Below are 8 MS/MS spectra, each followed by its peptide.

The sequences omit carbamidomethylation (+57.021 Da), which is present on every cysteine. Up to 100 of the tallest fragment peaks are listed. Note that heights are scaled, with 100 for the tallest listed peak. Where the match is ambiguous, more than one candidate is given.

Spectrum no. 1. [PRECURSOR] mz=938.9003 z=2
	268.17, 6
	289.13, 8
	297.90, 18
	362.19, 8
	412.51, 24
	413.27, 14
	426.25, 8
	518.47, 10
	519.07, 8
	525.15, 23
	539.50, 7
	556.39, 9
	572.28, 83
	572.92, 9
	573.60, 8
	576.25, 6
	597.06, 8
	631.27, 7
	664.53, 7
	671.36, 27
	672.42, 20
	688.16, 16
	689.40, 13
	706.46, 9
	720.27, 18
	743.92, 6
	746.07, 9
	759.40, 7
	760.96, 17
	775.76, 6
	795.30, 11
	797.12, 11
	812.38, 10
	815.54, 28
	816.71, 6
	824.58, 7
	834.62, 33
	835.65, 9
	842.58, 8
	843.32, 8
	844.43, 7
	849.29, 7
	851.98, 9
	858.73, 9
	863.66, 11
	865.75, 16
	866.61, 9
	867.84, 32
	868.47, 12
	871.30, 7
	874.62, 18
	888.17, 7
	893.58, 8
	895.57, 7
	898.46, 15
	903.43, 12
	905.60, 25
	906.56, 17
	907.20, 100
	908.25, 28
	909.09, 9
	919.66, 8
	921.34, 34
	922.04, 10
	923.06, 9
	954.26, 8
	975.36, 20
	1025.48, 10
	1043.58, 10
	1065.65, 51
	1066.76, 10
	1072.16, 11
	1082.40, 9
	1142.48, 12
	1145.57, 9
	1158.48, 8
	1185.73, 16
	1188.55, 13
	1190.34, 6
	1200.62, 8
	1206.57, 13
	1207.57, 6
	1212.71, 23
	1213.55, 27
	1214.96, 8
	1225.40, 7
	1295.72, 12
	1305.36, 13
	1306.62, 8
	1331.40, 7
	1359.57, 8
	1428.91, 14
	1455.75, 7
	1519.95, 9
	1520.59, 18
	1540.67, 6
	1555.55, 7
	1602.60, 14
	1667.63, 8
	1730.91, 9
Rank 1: AASQCM[Oxidation]FCAYVCHKK [secure, 99%]
Modified residues: oxidation on M6
Species: Mus musculus
Fragment assignments: y3 (412.51) | b5 (518.47) | y4 (572.28) | y5 (671.36) | b7 (812.38) | y12^2 (824.58) | y6 (834.62) | y6 13C (835.65) | y13^2 (867.84) | y14^2 (903.43) | y7 (905.60) | y7 13C (906.56) | b8-H2O (954.26) | b9-H2O (1025.48) | b9 (1043.58) | y8 (1065.65) | y8 13C (1066.76) | b10-H2O (1188.55) | b10 (1206.57) | b10 13C (1207.57) | y9 (1212.71) | y10 (1359.57) | y11 (1519.95) | b13 (1602.60) | b14 (1730.91)

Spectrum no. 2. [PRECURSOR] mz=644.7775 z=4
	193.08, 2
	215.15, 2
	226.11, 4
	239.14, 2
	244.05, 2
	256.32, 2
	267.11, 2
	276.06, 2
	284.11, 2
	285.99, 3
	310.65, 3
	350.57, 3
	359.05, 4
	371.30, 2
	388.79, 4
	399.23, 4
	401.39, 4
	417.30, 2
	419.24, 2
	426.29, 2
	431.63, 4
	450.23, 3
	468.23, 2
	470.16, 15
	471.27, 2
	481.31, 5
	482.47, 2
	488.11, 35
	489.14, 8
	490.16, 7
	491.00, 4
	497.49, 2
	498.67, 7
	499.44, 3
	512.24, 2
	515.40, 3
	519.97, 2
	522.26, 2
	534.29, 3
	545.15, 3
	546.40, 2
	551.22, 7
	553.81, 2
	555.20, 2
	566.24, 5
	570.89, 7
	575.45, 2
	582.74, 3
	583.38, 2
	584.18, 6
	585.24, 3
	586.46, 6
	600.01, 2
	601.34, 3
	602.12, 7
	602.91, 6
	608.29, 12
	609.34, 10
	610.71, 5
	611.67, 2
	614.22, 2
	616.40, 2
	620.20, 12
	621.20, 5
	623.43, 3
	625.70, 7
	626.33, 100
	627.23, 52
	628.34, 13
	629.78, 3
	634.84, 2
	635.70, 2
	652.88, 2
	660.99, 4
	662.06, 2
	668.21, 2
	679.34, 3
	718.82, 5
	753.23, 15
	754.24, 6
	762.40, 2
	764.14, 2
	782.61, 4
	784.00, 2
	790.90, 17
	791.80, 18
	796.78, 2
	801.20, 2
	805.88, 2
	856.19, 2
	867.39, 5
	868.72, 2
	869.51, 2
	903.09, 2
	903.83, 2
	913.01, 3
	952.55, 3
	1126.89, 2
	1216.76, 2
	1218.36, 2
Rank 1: HTPNTSDNEGSDTEVCGSNSPSKR [secure, 98%]
Modified residues: only the fixed ones
Species: Mus musculus
Fragment assignments: b4 (450.23) | y4-NH3 (470.16) | y4-NH3 13C (471.27) | b5 (551.22) | b6-H2O (620.20) | y13^2 (718.82) | b7 (753.23) | b7 13C (754.24) | y14^2 (762.40) | y15^2 (790.90) | b8 (867.39)

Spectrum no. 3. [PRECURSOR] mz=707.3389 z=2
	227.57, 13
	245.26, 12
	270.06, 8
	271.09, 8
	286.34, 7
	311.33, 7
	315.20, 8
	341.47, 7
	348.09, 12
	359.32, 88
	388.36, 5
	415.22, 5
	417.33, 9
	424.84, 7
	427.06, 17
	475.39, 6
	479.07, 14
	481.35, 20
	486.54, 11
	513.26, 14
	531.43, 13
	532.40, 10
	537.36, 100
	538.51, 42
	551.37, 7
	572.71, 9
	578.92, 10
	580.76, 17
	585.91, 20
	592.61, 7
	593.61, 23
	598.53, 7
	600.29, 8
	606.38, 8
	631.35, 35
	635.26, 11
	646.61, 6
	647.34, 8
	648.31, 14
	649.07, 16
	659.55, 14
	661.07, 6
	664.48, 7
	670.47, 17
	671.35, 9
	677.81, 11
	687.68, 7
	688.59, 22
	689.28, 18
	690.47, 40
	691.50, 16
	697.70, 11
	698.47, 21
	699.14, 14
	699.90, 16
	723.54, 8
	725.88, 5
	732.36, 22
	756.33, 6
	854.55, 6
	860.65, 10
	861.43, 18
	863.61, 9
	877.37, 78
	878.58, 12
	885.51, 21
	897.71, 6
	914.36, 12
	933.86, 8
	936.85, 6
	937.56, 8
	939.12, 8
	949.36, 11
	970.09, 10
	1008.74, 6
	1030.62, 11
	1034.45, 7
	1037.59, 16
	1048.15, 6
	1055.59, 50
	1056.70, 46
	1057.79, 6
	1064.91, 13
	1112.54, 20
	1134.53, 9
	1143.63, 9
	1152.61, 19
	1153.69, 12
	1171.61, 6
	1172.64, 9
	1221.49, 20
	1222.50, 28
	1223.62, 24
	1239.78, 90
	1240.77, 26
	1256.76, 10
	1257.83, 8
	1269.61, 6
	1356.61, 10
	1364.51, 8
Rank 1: RSDTGSSGEAYKR [probable, 95%]
Modified residues: none
Species: Mus musculus
Fragment assignments: y2-NH3 (286.34) | b3 (359.32) | y4 (537.36) | y4 13C (538.51) | y11^2 (585.91) | prec-H2O^2 (698.47) | y6 (723.54) | b9 (877.37) | y9-NH3 (937.56) | y10-H2O (1037.59) | y10 (1055.59) | y11-H2O (1152.61) | y11-H2O 13C (1153.69) | b12-H2O (1221.49) | b12-NH3 (1222.50) | b12-NH3 13C (1223.62) | b12 (1239.78) | b12 13C (1240.77)

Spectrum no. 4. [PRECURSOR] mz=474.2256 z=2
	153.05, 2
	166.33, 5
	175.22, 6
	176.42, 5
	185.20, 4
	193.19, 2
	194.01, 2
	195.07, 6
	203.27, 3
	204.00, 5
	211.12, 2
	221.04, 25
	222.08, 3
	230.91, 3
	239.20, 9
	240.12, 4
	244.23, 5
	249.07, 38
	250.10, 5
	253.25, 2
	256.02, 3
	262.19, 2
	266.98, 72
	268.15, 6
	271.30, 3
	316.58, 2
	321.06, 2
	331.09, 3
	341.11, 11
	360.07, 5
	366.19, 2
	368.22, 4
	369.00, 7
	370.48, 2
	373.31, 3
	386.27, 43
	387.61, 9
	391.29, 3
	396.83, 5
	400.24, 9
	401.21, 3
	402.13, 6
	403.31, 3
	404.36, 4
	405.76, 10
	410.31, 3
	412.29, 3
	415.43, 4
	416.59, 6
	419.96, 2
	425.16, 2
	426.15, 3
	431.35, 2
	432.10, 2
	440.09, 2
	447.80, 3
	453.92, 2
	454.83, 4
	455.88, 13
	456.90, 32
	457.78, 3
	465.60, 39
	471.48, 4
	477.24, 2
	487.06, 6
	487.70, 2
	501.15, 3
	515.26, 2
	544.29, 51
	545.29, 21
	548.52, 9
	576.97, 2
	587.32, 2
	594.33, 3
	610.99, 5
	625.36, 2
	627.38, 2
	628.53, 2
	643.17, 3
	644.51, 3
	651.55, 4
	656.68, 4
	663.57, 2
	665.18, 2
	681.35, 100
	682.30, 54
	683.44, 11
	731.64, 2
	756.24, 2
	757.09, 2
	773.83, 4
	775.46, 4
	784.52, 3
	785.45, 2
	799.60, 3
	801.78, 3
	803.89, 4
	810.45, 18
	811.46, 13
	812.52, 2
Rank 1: HEHGSPQR [probable, 95%]
Modified residues: none
Species: Mus musculus
Fragment assignments: y1 (175.22) | a2 (239.20) | b2-H2O (249.07) | b2 (266.98) | y6^2 (341.11) | b3-H2O (386.27) | y3 (400.24) | y3 13C (401.21) | y7^2 (405.76) | prec-H2O^2 (465.60) | y5 (544.29) | y5 13C (545.29) | y6 (681.35) | y6 13C (682.30) | y7 (810.45)

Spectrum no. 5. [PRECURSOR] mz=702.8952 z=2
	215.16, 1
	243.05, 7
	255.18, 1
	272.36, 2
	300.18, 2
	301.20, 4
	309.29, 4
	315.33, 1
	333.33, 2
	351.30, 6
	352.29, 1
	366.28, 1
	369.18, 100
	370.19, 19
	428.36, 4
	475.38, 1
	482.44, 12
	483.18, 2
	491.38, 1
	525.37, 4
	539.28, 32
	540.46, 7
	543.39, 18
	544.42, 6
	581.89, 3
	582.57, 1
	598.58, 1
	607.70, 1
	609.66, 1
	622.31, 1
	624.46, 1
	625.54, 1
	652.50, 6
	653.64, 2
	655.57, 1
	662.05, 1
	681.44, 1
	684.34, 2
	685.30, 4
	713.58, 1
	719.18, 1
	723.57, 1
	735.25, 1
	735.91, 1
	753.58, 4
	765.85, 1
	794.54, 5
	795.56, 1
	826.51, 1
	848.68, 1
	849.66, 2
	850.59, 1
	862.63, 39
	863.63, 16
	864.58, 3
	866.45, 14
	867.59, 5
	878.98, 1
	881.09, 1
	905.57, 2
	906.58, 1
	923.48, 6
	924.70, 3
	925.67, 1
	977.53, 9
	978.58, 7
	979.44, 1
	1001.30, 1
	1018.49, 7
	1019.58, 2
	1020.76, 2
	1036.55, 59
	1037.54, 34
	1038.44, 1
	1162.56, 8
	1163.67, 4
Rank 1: LEGQDPLLGLPPR [secure, 99%]
Modified residues: none
Species: Mus musculus
Fragment assignments: b2 (243.05) | y3-H2O (351.30) | y3-H2O 13C (352.29) | y3 (369.18) | y3 13C (370.19) | b4 (428.36) | y4 (482.44) | b5-H2O (525.37) | y5 (539.28) | y5 13C (540.46) | b5 (543.39) | b5 13C (544.42) | y11^2 (581.89) | y6 (652.50) | y6 13C (653.64) | b7 (753.58) | y8 (862.63) | y8 13C (863.63) | b8 (866.45) | b8 13C (867.59) | b9 (923.48) | y9 (977.53) | b10-H2O (1018.49) | b10 (1036.55) | b10 13C (1037.54) | y11 (1162.56) | y11 13C (1163.67)

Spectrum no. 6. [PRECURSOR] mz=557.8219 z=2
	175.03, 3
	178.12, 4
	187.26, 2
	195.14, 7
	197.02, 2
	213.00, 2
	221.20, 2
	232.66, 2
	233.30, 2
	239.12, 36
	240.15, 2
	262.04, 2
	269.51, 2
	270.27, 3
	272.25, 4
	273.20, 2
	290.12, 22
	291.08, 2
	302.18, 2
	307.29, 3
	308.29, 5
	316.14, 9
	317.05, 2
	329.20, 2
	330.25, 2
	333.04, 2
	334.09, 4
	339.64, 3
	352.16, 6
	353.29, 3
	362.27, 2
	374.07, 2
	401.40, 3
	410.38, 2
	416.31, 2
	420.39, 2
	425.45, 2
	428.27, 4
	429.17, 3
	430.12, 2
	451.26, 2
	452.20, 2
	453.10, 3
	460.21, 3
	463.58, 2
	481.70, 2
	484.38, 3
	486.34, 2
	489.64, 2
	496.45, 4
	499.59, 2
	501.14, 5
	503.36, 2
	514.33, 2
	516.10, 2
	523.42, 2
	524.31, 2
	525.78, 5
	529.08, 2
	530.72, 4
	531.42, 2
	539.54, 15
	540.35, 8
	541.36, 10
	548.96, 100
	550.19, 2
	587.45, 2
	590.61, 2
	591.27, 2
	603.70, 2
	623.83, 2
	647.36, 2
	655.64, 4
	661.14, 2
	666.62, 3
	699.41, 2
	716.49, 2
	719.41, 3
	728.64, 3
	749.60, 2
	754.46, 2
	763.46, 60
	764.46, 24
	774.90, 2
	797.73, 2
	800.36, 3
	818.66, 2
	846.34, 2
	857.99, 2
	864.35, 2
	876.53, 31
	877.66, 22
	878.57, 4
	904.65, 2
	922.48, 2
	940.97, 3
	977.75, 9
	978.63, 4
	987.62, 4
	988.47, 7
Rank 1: HTLPSYKIR [secure, 99%]
Modified residues: none
Species: Mus musculus
Fragment assignments: y1 (175.03) | b2-H2O (221.20) | b2 (239.12) | y2-H2O (270.27) | y4^2 (290.12) | b3 (352.16) | y3 (416.31) | prec-H2O^2 (548.96) | b6 (699.41) | y6 (763.46) | y6 13C (764.46) | y7 (876.53) | y7 13C (877.66) | y8 (977.75) | y8 13C (978.63)

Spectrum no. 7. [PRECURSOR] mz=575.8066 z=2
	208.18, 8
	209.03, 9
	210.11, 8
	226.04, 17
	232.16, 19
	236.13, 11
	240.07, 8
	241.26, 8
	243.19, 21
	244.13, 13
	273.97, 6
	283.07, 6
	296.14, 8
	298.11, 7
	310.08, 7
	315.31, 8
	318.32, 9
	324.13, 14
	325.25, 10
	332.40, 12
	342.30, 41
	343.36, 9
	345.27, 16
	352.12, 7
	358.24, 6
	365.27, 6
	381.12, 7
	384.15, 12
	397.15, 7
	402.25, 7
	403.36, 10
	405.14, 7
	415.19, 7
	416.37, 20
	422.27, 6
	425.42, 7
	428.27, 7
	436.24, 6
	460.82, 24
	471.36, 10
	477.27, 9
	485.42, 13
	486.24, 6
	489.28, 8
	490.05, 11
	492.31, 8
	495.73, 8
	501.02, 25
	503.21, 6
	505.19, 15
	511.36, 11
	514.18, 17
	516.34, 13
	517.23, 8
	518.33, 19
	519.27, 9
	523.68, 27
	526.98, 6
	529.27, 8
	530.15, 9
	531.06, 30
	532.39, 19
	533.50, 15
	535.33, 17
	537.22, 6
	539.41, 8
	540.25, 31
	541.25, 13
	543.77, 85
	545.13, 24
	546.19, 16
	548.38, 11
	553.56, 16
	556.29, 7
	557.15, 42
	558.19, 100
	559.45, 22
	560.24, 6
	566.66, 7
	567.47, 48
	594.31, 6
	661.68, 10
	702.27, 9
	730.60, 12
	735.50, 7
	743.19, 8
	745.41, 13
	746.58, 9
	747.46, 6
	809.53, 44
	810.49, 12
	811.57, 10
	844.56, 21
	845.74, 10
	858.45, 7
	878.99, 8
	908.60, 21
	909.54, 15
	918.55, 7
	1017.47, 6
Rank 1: NKVM[Oxidation]M[Oxidation]VALGR [secure, 99%]
Modified residues: oxidation on M4 and oxidation on M5
Species: Mus musculus
Fragment assignments: y2 (232.16) | b2 (243.19) | b3 (342.30) | y3 (345.27) | y4 (416.37) | b4-H2O (471.36) | b4 (489.28) | b6 (735.50) | y7 (809.53) | y7 13C (810.49) | y8 (908.60) | y8 13C (909.54)

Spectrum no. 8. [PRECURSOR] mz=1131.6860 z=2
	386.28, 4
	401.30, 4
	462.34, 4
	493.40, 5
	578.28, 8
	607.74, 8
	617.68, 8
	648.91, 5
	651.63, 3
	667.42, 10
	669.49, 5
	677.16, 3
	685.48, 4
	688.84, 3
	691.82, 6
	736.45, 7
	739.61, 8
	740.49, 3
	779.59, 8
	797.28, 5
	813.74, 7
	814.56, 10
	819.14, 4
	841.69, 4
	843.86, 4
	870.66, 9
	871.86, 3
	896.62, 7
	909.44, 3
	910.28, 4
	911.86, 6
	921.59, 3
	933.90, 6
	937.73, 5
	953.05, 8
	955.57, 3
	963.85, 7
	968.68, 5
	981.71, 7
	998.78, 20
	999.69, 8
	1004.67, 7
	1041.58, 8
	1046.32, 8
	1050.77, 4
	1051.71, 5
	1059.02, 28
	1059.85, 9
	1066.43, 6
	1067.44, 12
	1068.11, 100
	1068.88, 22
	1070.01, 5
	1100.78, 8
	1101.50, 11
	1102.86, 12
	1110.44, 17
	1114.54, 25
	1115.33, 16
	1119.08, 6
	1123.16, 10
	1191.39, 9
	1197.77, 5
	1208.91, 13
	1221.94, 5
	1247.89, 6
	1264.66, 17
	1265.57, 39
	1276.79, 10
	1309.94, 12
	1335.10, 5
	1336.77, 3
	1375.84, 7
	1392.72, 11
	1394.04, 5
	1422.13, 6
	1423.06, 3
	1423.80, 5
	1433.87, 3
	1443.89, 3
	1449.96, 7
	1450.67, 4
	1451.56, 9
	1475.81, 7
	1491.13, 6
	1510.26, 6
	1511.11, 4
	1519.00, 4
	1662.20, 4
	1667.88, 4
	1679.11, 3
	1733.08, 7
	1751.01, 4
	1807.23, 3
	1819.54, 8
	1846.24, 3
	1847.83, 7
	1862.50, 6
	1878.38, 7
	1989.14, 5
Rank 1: RTPTTLSIKPLGAISPVLNRK [secure, 99%]
Modified residues: none
Species: Mus musculus
Fragment assignments: b7-H2O (739.61) | b8 (870.66) | b8 13C (871.86) | b9-NH3 (981.71) | b9 (998.78) | b9 13C (999.69) | b11 (1208.91) | y12 (1264.66) | b12 (1265.57) | b13 (1336.77) | y13-NH3 (1375.84) | y13 (1392.72) | b14 (1449.96) | b15-H2O (1519.00) | b17 (1733.08) | y17 (1807.23) | b18 (1846.24)

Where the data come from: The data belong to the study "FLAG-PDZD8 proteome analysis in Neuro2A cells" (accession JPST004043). Material from Mus musculus was analysed. The study identifies proteins that bind PDZD8 in mouse Neuro2A cells. FLAG-PDZD8 complexes were purified with anti-FLAG antibody from cells stably expressing FLAG-PDZD8 or a control vector, and peptides found in the control were subtracted from those in the FLAG-PDZD8 pull-down. Anti-FLAG immunopurification from whole cell extracts, SDS-PAGE with silver staining, shotgun LC-MS/MS on an LTQ Orbitrap. Protease for the digest: trypsin. The instrument used was LTQ Orbitrap. The fragment scans are low resolution (about ±0.5 m/z).